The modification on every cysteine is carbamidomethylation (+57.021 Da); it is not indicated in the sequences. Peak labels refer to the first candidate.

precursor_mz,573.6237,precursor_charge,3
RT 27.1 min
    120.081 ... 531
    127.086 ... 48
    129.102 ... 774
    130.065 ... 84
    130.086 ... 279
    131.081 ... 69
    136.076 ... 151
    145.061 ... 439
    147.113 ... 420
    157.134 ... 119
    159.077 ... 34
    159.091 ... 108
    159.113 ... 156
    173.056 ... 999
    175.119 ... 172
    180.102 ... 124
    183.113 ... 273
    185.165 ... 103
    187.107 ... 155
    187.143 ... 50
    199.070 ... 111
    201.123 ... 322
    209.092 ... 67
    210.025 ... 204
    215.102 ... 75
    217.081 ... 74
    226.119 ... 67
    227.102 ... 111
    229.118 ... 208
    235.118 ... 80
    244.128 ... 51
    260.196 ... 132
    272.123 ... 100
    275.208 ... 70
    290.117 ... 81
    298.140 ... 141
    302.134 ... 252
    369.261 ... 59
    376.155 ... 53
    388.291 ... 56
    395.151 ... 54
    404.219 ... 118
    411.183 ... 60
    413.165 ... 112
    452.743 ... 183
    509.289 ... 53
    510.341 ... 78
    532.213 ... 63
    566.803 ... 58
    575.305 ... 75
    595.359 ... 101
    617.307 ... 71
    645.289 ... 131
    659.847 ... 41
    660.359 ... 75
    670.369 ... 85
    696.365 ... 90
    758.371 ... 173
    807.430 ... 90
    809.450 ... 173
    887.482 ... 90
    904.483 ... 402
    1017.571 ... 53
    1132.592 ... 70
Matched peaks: 147.113 y_1 +K, 260.196 y_2 +I, 187.143 y_3++ +L, 510.341 y_4 +H, 670.369 y_5 +C, 807.430 y_6 +H, 404.219 y_6++, 904.483 y_7 +P, 452.743 y_7++, 1017.571 y_8 +L, 509.289 y_8++, 1132.592 y_9 +D, 566.803 y_9++, 659.847 y_11++ +SV, 173.056 b_1 +[+43.0058]-E, 272.123 b_2 +V, 129.102 y_1-H2O, 130.086 y_1-NH3, 145.061 a_1, 244.128 a_2, 302.134 SVD internal, 395.151 PHC internal, 411.183 CHL internal, 645.289 PHCHL internal, 758.371 PHCHLI internal
Ranked matches:
* [+43.0058]-EVESVDLPHCHLIK (almost certain, 99%)
PTMs: carbamylation on the N-terminus; Precursor mass error: +2.0 ppm; Precursor neutral mass: 1717.849 Da; Residues whose order the peaks leave open: S4-V5

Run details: The material is from Homo sapiens. Experimental condition: material: lung tissue; clinical group: adjacent non-tumor lung; method: label-free LC-MS/MS, Q Exactive, basic reversed-phase fractionation; fraction: bRPLC fraction 01. Digestion was done with trypsin. Fragmentation: HCD.